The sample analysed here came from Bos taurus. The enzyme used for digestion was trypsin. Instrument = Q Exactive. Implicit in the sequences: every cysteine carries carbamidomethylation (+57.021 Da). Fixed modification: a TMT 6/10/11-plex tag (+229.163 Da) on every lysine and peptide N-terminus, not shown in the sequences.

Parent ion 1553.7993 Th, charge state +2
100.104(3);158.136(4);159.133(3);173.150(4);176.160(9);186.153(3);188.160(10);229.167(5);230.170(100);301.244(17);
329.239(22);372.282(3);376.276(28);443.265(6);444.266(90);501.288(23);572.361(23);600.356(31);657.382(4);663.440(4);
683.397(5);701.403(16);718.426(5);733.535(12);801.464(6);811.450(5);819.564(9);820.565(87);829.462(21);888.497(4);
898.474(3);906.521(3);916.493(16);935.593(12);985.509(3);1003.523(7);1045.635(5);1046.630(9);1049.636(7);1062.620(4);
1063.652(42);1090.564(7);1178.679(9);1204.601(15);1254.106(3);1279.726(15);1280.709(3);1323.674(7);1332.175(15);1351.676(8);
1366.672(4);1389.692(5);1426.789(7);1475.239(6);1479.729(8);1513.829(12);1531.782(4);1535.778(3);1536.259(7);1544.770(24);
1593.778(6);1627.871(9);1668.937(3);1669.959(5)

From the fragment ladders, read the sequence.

The 2+ precursor at m/z 1553.7993 corresponds to a neutral mass of 3105.584 Da.

y ladder, starting at 19.018 for water plus a proton, read from the C-terminus:
y1 376.276: +357.258 = K(+229.16)
y2 733.535: +357.259 = K(+229.16)
y3 820.565: +87.030 = S
y4 935.593: +115.028 = D
y5 1063.652: +128.059 = Q
y6 1178.679: +115.027 = D
y7 1279.726: +101.047 = T
y8 1426.789: +147.063 = F
y9 1513.829: +87.040 = S
y10 1627.871: +114.042 = N
Last y ion to whole peptide (MH+): 1478.72 = a gap, left open

Series: b; read from: N-terminus; start: a proton (1.007):
b1 329.239: +328.232 = V with the terminal +229.16
b2 444.266: +115.027 = D
b3 501.288: +57.022 = G
b4 600.356: +99.068 = V
b5 701.403: +101.047 = T
b6 829.462: +128.059 = Q
b7 916.493: +87.031 = S
b8 1003.523: +87.030 = S
b9 1090.564: +87.041 = S
b10 1204.601: +114.037 = N
b11 1351.676: +147.075 = F
b12 1479.729: +128.053 = Q
b13 1593.778: +114.049 = N

The peptide VDGVTQSSSNFQNSFTDQDSKK is the match, with a theoretical mass of 3105.582 Da.

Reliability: secure
Assignments: {"y1": 376.276, "y2": 733.535, "y3": 820.565, "y4": 935.593, "y5": 1063.652, "y6": 1178.679, "y7": 1279.726, "y8": 1426.789, "y9": 1513.829, "y10": 1627.871, "y20++": 1332.175, "y21++": 1389.692, "b1": 329.239, "b2": 444.266, "b3": 501.288, "b4": 600.356, "b5": 701.403, "b6": 829.462, "b7": 916.493, "b8": 1003.523, "b9": 1090.564, "b10": 1204.601, "b11": 1351.676, "b12": 1479.729, "b13": 1593.778, "y5-H2O": 1045.635, "y5-NH3": 1046.630, "b5-H2O": 683.397, "b6-H2O": 811.450, "b8-H2O": 985.509, "a1": 301.244, "a4": 572.361, "a6": 801.464, "a7": 888.497, "a11": 1323.674, "cleaved tag": 230.170}